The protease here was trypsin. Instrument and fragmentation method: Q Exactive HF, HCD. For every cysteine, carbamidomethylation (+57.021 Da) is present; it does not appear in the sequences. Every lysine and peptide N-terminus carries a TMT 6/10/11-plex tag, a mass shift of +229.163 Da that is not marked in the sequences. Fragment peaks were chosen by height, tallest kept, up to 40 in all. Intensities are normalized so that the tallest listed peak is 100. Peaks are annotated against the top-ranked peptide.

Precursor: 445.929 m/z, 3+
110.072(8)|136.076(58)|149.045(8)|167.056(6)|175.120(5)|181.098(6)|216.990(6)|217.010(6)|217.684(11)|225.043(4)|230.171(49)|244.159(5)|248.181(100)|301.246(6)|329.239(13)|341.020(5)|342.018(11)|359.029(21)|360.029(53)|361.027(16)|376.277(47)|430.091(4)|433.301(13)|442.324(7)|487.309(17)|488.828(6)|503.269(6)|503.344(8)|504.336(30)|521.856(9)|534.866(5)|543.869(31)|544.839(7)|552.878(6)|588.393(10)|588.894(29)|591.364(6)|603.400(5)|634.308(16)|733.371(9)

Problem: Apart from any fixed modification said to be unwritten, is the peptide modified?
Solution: Nope.

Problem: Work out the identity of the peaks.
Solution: 230.171 [whole tag]; 244.159 [y3-NH3 2+]; 376.277 [y1]; 433.301 [y2]; 487.309 [y3-NH3]; 503.269 [b3]; 504.336 [y3]; 603.400 [y4]; 634.308 [b4]; 733.371 [b5]

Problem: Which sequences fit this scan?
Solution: {"GSEMVVAGK": 0.99}

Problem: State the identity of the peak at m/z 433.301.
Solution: The annotation at m/z 433.301 is y2, which stands for the last 2 residues (GK), charge 1+.

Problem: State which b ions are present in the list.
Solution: b3, b4 and b5.

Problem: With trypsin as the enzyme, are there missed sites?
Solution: Zero missed sites.

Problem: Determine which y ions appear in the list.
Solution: y1, y2, y3 and y4.